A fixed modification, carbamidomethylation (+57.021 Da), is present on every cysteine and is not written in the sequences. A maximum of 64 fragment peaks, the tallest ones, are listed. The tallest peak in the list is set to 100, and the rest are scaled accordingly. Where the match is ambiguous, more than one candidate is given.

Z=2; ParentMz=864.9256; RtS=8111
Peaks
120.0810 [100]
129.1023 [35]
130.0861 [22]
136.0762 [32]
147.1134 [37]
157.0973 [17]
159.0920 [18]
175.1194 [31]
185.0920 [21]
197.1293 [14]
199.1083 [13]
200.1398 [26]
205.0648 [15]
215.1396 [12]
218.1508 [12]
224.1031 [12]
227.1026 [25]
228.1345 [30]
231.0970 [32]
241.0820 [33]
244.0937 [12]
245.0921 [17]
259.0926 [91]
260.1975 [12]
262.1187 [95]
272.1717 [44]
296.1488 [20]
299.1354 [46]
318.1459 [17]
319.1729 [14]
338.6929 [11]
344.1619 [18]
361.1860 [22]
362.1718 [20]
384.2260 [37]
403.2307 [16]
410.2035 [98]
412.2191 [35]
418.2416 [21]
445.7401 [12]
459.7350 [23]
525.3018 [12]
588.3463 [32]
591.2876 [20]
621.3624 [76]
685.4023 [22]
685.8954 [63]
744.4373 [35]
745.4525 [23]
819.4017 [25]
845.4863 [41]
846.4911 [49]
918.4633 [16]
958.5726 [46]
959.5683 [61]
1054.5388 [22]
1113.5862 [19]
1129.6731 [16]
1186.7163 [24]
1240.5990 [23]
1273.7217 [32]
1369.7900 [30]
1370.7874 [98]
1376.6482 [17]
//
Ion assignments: y1 = 147.1134, y2 = 260.1975, y5 = 621.3624, y9 = 1054.5388, y10 = 1240.5990, b2 = 262.1187, b3 = 361.1860, y1-H2O = 129.1023, y1-NH3 = 130.0861, b2-NH3 = 245.0921, b3-NH3 = 344.1619, PTY internal = 362.1718, immonium F = 120.0810, immonium Y = 136.0762, immonium W = 159.0920
Assignment: FNVQWSCSVPTYIK 99%
PTMs: only the fixed ones
Formula: C80H117N19O22S
Calculated monoisotopic mass: 1727.8341 Da
Mass error: +1.5 ppm
Intensity explained: 27%
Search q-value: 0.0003
Protein match: Phosphoethanolamine N-methyltransferase 1 (pmt-1, Q23552)
Position in protein: 219-232
Species: Caenorhabditis elegans
Neutral mass: 1727.837 Da
Residues whose order the peaks leave open: F1-N2, S6-V9, P10-Y12

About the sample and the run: Species listed for the study: Caenorhabditis elegans and Homo sapiens. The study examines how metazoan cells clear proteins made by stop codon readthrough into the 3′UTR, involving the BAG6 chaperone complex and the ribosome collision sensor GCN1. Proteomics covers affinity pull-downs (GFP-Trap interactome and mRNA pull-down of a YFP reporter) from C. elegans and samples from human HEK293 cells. Digestion protease: trypsin. The fragmentation method was HCD, and the measurements were made on Q Exactive HF.